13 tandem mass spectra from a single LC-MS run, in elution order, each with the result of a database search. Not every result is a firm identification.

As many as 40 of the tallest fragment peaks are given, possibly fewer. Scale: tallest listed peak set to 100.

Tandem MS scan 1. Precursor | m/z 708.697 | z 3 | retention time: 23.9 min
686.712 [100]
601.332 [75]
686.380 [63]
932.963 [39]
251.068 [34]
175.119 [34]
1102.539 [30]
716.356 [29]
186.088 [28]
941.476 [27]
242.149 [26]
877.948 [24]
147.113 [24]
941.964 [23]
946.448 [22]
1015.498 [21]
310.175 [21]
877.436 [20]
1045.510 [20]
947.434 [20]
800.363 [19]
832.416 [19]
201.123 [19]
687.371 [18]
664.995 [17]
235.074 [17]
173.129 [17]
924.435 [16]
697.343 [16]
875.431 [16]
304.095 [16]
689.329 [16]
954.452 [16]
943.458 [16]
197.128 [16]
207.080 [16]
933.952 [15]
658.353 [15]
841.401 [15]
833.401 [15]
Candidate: LQQTNVEHKVDTFSSVYK picked at isotope +1
Confidence: fairly confident, 90%
Could also be: none
Modifications: none | Monoisotopic mass: 2122.0695 Da | Cleavages seen: 6 of 17 | Order not fixed by the main ion series: L1-Q2, T4-K9, D11-V16
Fragment annotation: {"y1": 147.113, "y2": 310.175, "y8": 946.448, "y9": 1045.510, "y15++": 877.436, "y16++": 941.476, "b2": 242.149, "y16-NH3++": 932.963}

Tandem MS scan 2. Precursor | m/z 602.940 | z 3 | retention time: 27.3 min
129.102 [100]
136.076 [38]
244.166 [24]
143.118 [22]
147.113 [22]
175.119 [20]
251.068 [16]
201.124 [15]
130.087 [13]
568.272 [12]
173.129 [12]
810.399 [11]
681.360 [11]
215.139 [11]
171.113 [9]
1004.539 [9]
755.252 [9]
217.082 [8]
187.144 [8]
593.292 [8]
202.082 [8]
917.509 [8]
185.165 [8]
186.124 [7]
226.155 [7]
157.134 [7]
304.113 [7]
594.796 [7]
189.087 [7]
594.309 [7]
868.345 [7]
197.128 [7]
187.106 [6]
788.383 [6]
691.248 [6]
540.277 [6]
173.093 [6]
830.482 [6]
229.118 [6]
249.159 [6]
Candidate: SETHLIEQLDNM[+15.9949]CEK picked at isotope +1
Confidence: fairly confident, 90%
Could also be: none
Fragment annotation: {"y1": 147.113, "b2": 217.082, "b5": 568.272, "b6": 681.360, "b7": 810.399, "y1-H2O": 129.102, "y1-NH3": 130.087, "a2": 189.087, "a5": 540.277}

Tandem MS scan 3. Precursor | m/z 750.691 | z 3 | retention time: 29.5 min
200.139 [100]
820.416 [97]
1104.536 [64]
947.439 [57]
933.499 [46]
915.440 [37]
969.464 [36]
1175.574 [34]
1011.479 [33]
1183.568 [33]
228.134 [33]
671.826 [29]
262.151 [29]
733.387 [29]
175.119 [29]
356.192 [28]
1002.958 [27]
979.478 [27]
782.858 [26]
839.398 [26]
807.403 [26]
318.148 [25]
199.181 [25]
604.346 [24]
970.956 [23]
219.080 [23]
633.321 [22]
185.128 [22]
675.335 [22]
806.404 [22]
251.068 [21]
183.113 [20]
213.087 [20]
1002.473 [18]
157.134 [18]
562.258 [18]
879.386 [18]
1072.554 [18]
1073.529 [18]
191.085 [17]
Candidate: NLQSELNQM[+15.9949]APKMDELESR picked at isotope +1
Confidence: confident, 99%
Could also be: none
Modifications: oxidation on M9 | Monoisotopic mass: 2248.0464 Da | Cleavages seen: 10 of 18 | From protein: Uncharacterized protein (pdam_00001018, A0A3M6T619) | Order not fixed by the main ion series: N1-L2, S4-E5, N7-M9, P11-K12, M13-D14, E15-E17
Fragment annotation: {"y1": 175.119, "y2": 262.151, "y5": 633.321, "y7": 879.386, "y9": 1104.536, "y10": 1175.574, "y13++": 782.858, "y14++": 839.398, "y16++": 947.439, "b2": 228.134, "b3": 356.192, "y14-CH4SO++": 807.403, "y16-CH4SO++": 915.440, "y17-NH3++": 1002.958, "a2": 200.139, "M[+15.9949]A-CO internal": 191.085, "M[+15.9949]A internal": 219.080}

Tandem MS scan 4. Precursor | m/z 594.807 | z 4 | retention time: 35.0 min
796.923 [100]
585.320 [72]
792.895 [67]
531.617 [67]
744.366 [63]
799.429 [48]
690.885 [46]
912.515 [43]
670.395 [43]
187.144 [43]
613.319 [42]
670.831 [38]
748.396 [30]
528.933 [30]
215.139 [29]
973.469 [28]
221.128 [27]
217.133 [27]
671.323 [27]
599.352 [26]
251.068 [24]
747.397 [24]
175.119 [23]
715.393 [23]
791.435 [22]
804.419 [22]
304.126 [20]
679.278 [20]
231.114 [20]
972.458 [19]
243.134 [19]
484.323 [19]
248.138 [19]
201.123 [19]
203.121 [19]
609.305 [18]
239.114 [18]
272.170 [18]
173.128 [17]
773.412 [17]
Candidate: TFKLETAPFDARFPYTNQTK picked at isotope +1
Confidence: tentative, 60%
Could also be: none of these [tentative, 40%]
Fragment annotation: {"y10++": 613.319, "y11++": 670.831, "y12++": 744.366, "y13++": 792.895, "y13+++": 528.933, "b7": 791.435, "b2-H2O": 231.114, "b7-H2O": 773.412, "a2": 221.128}

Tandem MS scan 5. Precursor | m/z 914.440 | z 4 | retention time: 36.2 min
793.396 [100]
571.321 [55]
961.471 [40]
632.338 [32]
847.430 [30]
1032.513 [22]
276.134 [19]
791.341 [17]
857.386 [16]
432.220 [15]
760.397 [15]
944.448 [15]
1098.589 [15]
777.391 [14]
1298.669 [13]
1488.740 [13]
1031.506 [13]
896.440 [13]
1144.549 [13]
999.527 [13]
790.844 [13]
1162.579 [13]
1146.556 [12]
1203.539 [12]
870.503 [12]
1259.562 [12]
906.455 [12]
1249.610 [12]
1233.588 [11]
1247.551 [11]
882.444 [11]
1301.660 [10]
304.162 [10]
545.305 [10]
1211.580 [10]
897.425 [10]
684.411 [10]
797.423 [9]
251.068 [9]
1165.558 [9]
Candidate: TEEEEQAFKEKVTELSLSLN[+0.9840]DSNANSQSLQER
Confidence: tentative, 50%
Could also be: TEEEEQAFKEKVTELSLSLNDSNANSQSLQER picked at isotope +1 [doubtful, 35%]
From protein: Rootletin-like coiled-coil domain-containing protein (pdam_00009995, A0A3M6V0K0)
Fragment annotation for the first candidate: {"y2": 304.162, "y3": 432.220, "y4": 545.305, "y5": 632.338, "y6": 760.397, "y7": 847.430, "y8": 961.471, "y9": 1032.513, "y10": 1146.556, "y11": 1233.588, "b15++": 896.440, "b21++": 1211.580, "y8-NH3": 944.448, "y21-H2O++": 1144.549, "b18-NH3++": 1031.506}

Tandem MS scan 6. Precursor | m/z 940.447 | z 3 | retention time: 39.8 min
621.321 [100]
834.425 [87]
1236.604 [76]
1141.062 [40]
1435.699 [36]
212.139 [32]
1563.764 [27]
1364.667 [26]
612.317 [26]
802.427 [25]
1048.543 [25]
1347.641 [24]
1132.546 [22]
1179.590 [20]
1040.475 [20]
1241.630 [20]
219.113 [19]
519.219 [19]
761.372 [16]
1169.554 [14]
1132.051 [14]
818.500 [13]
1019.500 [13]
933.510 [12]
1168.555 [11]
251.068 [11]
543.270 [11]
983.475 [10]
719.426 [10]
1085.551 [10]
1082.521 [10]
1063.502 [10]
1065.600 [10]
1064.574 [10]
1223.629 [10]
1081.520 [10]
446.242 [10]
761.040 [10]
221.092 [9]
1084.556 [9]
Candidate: YGTGGTPFAFVEFSDPRDAEDAVRGR picked at isotope +2
Confidence: tentative, 60%
Could also be: none of these [tentative, 40%]
Fragment annotation: {"y7": 802.427, "y11": 1241.630, "y11++": 621.321, "y17++": 983.475, "y20++": 1141.062, "b2": 221.092, "y11-H2O": 1223.629, "y11-H2O++": 612.317, "y20-H2O++": 1132.051, "y20-NH3++": 1132.546, "b6-H2O": 519.219}

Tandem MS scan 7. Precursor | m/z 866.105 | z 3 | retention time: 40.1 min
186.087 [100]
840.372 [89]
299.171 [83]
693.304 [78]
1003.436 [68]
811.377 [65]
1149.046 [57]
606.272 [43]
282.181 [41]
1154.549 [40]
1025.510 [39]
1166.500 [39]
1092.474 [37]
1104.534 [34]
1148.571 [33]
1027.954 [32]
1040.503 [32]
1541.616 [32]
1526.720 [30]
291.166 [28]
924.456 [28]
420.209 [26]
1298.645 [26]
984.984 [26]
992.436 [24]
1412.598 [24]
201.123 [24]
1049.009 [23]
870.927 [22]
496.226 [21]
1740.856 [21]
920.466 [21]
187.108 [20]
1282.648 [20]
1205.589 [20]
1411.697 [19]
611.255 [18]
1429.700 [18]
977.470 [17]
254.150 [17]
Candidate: VSLAQQEVTIDEKETISLDCFAR picked at isotope +1
Confidence: fairly confident, 85%
Could also be: none of these [doubtful, 15%]
Fragment annotation: {"y4": 496.226, "y5": 611.255, "y7": 811.377, "y8": 924.456, "y9": 1025.510, "y10": 1154.549, "y11": 1282.648, "y12": 1411.697, "y13": 1526.720, "y15": 1740.856, "y15++": 870.927, "y16++": 920.466, "y17++": 984.984, "y18++": 1049.009, "y20++": 1148.571, "b2": 187.108, "y18-NH3++": 1040.503, "y19-NH3++": 1104.534, "b3-H2O": 282.181}

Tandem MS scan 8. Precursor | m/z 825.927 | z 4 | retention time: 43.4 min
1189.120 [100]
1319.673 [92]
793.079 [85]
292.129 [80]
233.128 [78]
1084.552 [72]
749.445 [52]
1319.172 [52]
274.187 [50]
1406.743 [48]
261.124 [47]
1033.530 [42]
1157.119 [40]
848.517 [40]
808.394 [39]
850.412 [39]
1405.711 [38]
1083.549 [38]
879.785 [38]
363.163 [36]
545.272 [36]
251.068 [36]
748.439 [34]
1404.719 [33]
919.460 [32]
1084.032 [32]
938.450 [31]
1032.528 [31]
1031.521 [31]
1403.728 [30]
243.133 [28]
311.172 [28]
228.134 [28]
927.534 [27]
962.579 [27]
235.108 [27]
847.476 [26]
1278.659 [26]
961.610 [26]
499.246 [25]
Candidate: AYGAVTVPYPIDTLTSKINEAEKEM[+15.9949]ETLAK picked at isotope +2
Confidence: tentative, 60%
Could also be: none of these [tentative, 40%]
Fragment annotation: {"y16++": 919.460, "y19++": 1084.032, "y21++": 1189.120, "y21+++": 793.079, "y23++": 1319.172, "y23+++": 879.785, "b2": 235.108, "b3": 292.129, "b4": 363.163, "y21-CH4SO++": 1157.119, "b6-H2O": 545.272, "GAV internal": 228.134, "y23++ 13C": 1319.673}

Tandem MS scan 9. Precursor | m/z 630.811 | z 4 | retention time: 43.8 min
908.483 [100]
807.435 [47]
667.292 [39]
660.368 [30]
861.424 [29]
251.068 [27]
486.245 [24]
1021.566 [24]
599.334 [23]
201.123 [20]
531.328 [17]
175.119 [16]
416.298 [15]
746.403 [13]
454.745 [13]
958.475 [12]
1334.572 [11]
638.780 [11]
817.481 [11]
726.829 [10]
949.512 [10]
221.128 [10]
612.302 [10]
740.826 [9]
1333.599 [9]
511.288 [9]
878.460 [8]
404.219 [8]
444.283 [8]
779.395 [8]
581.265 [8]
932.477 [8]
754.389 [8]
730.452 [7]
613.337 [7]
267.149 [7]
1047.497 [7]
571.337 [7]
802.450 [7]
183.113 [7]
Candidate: QAFRLFDADDDGFITFEDLKR picked at isotope +1
Confidence: fairly confident, 90%
Could also be: none
Modifications: none | Monoisotopic mass: 2518.2129 Da | Cleavages seen: 9 of 20 | Order not fixed by the main ion series: Q1-D7, A8-D11, G12-F13, L19-K20
Fragment annotation: {"y1": 175.119, "y3": 416.298, "y4": 531.328, "y5": 660.368, "y6": 807.435, "y6++": 404.219, "y7": 908.483, "y7++": 454.745, "y8": 1021.566, "y8++": 511.288, "y10++": 613.337, "b7": 878.460, "b4-NH3": 486.245, "b5-NH3": 599.334, "b6-NH3": 746.403, "b7-NH3": 861.424, "b9-NH3": 1047.497, "b10-H2O++": 581.265, "b11-H2O++": 638.780, "b12-NH3": 1334.572, "b12-H2O++": 667.292, "b13-H2O++": 740.826}

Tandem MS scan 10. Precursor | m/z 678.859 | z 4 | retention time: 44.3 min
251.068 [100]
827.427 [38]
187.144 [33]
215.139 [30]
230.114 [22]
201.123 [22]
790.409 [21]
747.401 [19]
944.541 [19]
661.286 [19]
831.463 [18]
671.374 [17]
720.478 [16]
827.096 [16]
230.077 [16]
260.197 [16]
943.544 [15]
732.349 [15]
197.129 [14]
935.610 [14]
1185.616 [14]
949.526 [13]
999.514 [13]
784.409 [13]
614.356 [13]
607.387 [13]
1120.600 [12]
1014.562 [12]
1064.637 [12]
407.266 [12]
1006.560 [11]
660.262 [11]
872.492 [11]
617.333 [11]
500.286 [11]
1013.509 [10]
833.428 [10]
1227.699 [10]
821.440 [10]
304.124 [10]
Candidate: LTQEGGDLGKQVEEYESKITVFLK picked at isotope +1
Confidence: confident, 98%
Could also be: none
Modifications: none | Monoisotopic mass: 2710.4065 Da | Cleavages seen: 12 of 23 | From protein: Myosin motor domain-containing protein (pdam_00004233, A0A3M6UH47) | Order not fixed by the main ion series: L1-T2, G5-L8, G9-K10, Q11-E14, S17-K18, T20-V21, L23-K24
Fragment annotation: {"y2": 260.197, "y3": 407.266, "y5": 607.387, "y6": 720.478, "y8": 935.610, "y9": 1064.637, "y10": 1227.699, "y10++": 614.356, "y16++": 949.526, "y20++": 1120.600, "y20+++": 747.401, "y21+++": 790.409, "b2": 215.139, "b10": 999.514, "y13-NH3++": 784.409, "b2-H2O": 197.129, "a2": 187.144, "GGD internal": 230.077}

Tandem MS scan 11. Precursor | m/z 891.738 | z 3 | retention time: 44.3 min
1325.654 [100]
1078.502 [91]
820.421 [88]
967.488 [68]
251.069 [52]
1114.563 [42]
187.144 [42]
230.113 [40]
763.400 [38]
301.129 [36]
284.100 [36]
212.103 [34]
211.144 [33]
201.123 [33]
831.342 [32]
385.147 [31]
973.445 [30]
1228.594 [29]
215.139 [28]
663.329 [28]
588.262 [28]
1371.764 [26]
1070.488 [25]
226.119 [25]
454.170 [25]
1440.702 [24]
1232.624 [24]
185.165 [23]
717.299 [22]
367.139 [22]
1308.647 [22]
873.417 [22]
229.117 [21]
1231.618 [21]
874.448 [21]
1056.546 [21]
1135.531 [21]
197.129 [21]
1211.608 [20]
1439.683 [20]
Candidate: ESWNPLFDDENPNFFGPEDFKK picked at isotope +1
Confidence: fairly confident, 90%
Could also be: none
Modifications: none | Monoisotopic mass: 2671.1867 Da | Cleavages seen: 10 of 21 | Order not fixed by the main ion series: E1-W3, P5-L6, F7-E10, P17-K22
Fragment annotation: {"y6": 763.400, "y7": 820.421, "y8": 967.488, "y9": 1114.563, "y10": 1228.594, "y11": 1325.654, "y11++": 663.329, "y12": 1439.683, "y16++": 973.445, "y18++": 1078.502, "y19++": 1135.531, "y11-NH3": 1308.647, "b3-H2O": 385.147, "PL internal": 211.144, "NP internal": 212.103, "WN internal": 301.129}

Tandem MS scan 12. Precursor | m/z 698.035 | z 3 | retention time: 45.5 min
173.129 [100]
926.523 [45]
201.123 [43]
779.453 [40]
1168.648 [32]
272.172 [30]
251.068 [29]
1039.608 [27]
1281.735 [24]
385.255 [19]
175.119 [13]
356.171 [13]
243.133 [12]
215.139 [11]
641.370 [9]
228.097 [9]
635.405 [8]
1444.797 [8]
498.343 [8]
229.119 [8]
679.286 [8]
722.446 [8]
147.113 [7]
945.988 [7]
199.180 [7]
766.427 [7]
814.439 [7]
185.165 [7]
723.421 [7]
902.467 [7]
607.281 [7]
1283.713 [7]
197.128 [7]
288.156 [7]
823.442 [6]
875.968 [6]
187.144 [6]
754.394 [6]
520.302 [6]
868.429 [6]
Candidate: SLSSANSYLELFGSHILPR picked at isotope +1
Confidence: confident, 99%
Could also be: none
Modifications: none | Monoisotopic mass: 2090.0797 Da | Cleavages seen: 15 of 18 | Order not fixed by the main ion series: S1-L2, S4-A5, G13-S14
Fragment annotation: {"y1": 175.119, "y2": 272.172, "y3": 385.255, "y4": 498.343, "y5": 635.405, "y7": 779.453, "y8": 926.523, "y9": 1039.608, "y9++": 520.302, "y10": 1168.648, "y11": 1281.735, "y11++": 641.370, "y12": 1444.797, "y13++": 766.427, "y14++": 823.442, "y16++": 902.467, "y17++": 945.988, "b2": 201.123, "b3": 288.156, "y14-H2O++": 814.439, "a2": 173.129, "LE-CO internal": 215.139, "LE internal": 243.133}

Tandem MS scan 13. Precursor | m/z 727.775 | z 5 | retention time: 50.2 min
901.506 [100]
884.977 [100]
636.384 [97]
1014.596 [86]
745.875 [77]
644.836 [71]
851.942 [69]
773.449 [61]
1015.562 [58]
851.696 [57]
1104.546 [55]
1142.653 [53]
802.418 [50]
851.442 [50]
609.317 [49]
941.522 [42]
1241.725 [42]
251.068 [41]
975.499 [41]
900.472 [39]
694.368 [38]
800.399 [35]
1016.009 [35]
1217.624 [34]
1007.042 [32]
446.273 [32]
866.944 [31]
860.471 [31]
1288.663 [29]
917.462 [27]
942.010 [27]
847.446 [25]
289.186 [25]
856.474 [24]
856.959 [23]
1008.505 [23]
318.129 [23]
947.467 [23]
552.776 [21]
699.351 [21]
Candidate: TESLLDLLHYKGPTGFQELCVALEDSHPHLAAK picked at isotope +2
Confidence: tentative, 55%
Could also be: TESLLDLLHYKGPTGFQ[+0.9840]ELCVALEDSHPHLAAK picked at isotope +1 [doubtful, 30%]
Fragment annotation for the first candidate: {"y3": 289.186, "y6": 636.384, "y7": 773.449, "y8": 860.471, "y9": 975.499, "y10": 1104.546, "y10++": 552.776, "y11": 1217.624, "y11++": 609.317, "y12": 1288.663, "y12++": 644.836, "y13++": 694.368, "y14++": 745.875, "y15++": 802.418, "y16++": 866.944, "b3": 318.129}

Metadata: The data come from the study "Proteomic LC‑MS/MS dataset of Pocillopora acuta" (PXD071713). The sample was prepared from Pocillopora acuta. Recorded for this sample: material: whole larvae (pool of 10); time: planula larva. The protein sample was treated with trypsin for digestion. Mass spectrometer: Q Exactive HF. Fragmentation method: HCD.